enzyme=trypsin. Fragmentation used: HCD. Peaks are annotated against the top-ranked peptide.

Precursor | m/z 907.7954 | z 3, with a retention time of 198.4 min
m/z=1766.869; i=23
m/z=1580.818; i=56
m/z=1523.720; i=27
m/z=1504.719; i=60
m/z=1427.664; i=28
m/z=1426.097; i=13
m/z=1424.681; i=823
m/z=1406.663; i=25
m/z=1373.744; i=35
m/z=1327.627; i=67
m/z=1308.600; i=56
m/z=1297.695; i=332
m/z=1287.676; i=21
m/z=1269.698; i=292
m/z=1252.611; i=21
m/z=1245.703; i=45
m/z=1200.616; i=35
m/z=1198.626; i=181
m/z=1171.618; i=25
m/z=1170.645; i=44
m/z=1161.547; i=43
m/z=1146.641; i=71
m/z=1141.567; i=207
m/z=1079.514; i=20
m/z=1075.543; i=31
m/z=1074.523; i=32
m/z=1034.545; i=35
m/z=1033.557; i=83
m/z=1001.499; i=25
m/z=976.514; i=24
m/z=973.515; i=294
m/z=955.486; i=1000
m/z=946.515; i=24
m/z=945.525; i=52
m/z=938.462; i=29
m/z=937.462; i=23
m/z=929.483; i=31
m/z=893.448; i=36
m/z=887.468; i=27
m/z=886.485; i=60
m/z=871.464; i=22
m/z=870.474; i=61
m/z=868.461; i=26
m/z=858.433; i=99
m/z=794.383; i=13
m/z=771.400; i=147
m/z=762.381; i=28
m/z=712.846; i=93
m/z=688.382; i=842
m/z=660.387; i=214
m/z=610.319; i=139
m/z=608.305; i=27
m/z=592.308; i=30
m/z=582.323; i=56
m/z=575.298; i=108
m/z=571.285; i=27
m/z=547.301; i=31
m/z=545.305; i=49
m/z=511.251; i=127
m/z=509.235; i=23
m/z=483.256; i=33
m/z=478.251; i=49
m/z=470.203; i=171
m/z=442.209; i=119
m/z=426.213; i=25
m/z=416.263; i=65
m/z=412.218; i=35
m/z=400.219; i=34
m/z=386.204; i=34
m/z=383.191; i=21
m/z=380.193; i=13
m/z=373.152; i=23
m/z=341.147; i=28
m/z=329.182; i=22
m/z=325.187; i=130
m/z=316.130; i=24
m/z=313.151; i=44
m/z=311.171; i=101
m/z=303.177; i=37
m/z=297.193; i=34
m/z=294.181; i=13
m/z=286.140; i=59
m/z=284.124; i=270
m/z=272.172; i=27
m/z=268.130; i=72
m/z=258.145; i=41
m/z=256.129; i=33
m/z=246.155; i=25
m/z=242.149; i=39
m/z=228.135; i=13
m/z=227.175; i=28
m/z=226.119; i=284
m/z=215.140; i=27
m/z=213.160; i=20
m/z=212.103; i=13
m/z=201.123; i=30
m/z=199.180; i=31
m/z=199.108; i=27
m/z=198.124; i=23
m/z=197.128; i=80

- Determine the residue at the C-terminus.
  R, that is, arginine.

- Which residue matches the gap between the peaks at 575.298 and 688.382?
  Observed difference: 113.084. Matching residue: leucine or isoleucine (L/I). Residue mass: 113.084.

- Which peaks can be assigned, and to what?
  246.155 -> y2, 303.177 -> y3, 416.263 -> y4, 545.305 -> y5, 771.400 -> y7, 386.204 -> y7++, 858.433 -> y8, 955.486 -> y9, 478.251 -> y9++, 1141.567 -> y10, 571.285 -> y10++, 1327.627 -> y12, 1424.681 -> y13, 712.846 -> y13++, 762.381 -> y14++, 575.298 -> b5, 688.382 -> b6, 886.485 -> b8, 973.515 -> b9, 1198.626 -> b11, 1297.695 -> b12, 1580.818 -> b15, 938.462 -> y9-NH3, 1406.663 -> y13-H2O, 547.301 -> a5, 660.387 -> a6, 945.525 -> a9, 1269.698 -> a12, 197.128 -> int. VP, 198.124 -> int. PQ-CO, 199.108 -> int. PT, 199.180 -> int. LI-CO, 201.123 -> int. SL, 226.119 -> int. PQ, 227.175 -> int. LI, 228.135 -> int. QV, 242.149 -> int. LGA, 268.130 -> int. PTS-H2O, 284.124 -> int. PGE, 286.140 -> int. PTS, 313.151 -> int. SPQ, 316.130 -> int. EW, 325.187 -> int. PQV, 373.152 -> int. GEW, 383.191 -> int. PTSP, 412.218 -> int. SPQV, 470.203 -> int. PGEW, 511.251 -> int. PTSPQ, 608.305 -> int. PQVPGE, 610.319 -> int. PTSPQV

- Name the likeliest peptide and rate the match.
  RSMSLIPTSPQVPGEWPSPEELGAR - high

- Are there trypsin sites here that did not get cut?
  No cut occurred after R1, so the count is 1.

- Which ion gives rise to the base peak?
  m/z 955.486 is identified as y9, representing the last 9 residues (PSPEELGAR), charge 1+.